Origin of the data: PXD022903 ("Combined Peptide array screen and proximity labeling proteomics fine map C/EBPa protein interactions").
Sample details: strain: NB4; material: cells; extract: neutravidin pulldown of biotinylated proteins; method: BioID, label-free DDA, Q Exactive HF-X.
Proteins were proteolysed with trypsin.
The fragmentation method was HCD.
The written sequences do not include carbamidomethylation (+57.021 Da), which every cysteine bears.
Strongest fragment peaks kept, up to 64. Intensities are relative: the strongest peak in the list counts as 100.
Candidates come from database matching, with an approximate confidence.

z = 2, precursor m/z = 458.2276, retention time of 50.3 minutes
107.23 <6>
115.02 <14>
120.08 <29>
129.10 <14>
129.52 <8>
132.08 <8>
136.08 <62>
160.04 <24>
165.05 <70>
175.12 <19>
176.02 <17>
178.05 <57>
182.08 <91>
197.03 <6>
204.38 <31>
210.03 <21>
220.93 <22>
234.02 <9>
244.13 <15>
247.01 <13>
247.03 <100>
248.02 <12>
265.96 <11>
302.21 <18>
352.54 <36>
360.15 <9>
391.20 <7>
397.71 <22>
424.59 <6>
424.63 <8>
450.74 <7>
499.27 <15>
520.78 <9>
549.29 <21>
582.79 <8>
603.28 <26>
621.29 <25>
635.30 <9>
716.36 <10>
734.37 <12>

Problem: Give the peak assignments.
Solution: imm. F 120.08, imm. Y 136.08, y1 182.08, b2 244.13, b3 391.20, b5-18 603.28, b5 621.29, b6-18 716.36, b6 734.37

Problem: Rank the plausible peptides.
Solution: KDFETLY (0.95)

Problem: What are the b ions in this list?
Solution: b2, b3, b5 and b6.

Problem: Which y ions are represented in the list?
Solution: y1.